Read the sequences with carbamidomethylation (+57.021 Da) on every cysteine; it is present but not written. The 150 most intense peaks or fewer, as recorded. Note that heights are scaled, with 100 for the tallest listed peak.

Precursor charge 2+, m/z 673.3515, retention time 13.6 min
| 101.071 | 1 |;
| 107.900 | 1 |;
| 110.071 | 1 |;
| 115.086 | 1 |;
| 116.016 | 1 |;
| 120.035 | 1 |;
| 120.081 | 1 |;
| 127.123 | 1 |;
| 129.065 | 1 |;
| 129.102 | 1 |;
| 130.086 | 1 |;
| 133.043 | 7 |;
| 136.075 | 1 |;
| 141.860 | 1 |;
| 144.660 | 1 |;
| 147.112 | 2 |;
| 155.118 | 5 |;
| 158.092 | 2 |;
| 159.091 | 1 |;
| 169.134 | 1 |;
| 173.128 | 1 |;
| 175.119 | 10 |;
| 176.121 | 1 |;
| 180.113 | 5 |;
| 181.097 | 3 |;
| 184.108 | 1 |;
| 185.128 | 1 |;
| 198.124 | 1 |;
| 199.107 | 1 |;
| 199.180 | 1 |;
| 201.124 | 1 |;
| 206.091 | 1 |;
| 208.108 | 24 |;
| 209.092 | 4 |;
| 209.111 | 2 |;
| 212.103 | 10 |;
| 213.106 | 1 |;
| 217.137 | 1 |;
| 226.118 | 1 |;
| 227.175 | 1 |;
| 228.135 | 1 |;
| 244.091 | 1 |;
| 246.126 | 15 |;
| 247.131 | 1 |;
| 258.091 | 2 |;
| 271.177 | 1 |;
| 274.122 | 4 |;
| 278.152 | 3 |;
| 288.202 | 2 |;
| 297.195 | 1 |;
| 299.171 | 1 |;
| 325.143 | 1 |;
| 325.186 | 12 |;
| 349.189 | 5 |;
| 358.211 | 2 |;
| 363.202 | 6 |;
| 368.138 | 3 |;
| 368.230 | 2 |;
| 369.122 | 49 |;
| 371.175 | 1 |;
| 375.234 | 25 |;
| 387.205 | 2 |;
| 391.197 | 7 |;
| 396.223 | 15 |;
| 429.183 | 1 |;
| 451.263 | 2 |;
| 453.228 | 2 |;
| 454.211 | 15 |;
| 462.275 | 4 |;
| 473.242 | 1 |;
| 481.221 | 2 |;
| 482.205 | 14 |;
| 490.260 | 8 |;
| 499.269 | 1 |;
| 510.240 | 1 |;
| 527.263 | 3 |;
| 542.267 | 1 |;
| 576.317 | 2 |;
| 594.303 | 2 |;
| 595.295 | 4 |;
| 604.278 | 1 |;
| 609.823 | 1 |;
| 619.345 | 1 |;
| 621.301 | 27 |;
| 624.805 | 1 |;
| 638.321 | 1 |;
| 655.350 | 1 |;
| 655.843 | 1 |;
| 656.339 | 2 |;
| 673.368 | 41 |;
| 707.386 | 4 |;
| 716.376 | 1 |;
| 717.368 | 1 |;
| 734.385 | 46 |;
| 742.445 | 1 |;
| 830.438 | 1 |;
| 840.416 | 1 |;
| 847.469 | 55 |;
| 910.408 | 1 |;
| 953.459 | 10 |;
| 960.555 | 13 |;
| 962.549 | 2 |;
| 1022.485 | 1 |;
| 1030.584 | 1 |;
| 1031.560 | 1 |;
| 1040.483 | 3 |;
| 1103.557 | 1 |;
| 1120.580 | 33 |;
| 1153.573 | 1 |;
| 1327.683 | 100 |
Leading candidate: QPCILLMDSLR
Confidence in the match: 0.99
Calculated monoisotopic mass: 1344.6894 Da; Error: -0.7 ppm; Backbone bonds with an ion: 9 of 10; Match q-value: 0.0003; Precursor neutral mass: 1344.688 Da; Stretches of unproven order: Q1-P2
Peak labels: a1 = 101.07, immonium C(cam) = 133.04, y1-NH3 = 158.09, internal-SL-CO = 173.13, y1 = 175.12, y1 isotope = 176.12, a2 = 198.12, internal-IL-CO = 199.18, internal-SL = 201.12, b2-H2O = 208.11, b2-NH3 = 209.09, b2-H2O isotope = 209.11, b2 = 226.12, internal-IL = 227.18, internal-CI-CO = 246.13, internal-CI-CO isotope = 247.13, internal-PC = 258.09, y2-NH3 = 271.18, internal-CI = 274.12, y2 = 288.20, y3-NH3 = 358.21, b3-H2O = 368.14, b3-NH3 = 369.12, internal-PCI = 371.18, y3 = 375.23, internal-CIL = 387.21, internal-LLMD = 473.24, b4-H2O = 481.22, b4-NH3 = 482.21, y4 = 490.26, b5-H2O = 594.30, b5-NH3 = 595.30, y5-NH3 = 604.28, y5 = 621.30, b6-H2O = 707.39, y6-H2O = 716.38, y6 = 734.39, y7-NH3 = 830.44, y7 = 847.47, b8-H2O = 953.46, y8 = 960.56, b9-H2O = 1040.48, y9-NH3 = 1103.56, y9 = 1120.58, b10-H2O = 1153.57

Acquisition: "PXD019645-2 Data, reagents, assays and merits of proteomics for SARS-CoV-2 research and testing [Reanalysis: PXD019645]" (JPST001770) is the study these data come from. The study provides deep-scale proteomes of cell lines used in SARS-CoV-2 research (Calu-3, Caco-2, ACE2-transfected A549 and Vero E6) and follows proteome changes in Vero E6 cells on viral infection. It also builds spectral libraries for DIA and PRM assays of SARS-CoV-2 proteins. Digested with trypsin. Mass spectrometer: Orbitrap Fusion Lumos.